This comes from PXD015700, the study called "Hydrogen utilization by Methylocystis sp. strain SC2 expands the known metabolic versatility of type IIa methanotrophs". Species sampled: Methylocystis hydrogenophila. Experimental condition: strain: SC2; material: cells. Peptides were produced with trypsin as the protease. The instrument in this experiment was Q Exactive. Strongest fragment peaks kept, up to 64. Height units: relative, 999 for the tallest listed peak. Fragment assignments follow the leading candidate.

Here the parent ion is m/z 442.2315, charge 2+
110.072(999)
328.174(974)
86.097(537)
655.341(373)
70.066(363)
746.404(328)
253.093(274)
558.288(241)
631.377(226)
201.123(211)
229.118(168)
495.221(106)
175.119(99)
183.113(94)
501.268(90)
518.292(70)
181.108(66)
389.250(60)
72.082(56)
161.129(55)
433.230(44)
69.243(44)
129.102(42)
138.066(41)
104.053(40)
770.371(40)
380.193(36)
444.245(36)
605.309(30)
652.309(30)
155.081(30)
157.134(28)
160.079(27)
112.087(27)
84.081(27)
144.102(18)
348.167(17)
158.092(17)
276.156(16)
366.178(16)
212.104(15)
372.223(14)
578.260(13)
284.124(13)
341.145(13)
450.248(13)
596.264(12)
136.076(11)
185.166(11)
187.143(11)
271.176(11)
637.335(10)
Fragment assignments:
- 175.119: y1 +R
- 389.250: y3 +TL
- 518.292: y4 +E
- 631.377: y5 +I
- 746.404: y6 +D
- 253.093: b2 +HD
- 366.178: b3 +I
- 495.221: b4 +E
- 596.264: b5 +T
- 158.092: y1-NH3
- 271.176: y2-NH3
- 372.223: y3-NH3
- 501.268: y4-NH3
- 348.167: b3-H2O
- 578.260: b5-H2O
- 433.230: prec-H2O^2
- 201.123: internal-DI-CO
- 229.118: internal-DI
- 86.097: imm. L/I
- 110.072: imm. H
- 112.087: imm. R-NH3
Putative peptide: HDIETLR 0.90
PTMs: none | Monoisotopic mass: 882.4559 Da | Precursor mass error: -8.5 ppm | Matched intensity: 54% | Backbone bonds with an ion: 6 of 6 | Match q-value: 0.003 | Precursor neutral mass: 882.448 Da | Order not fixed by the main ion series: none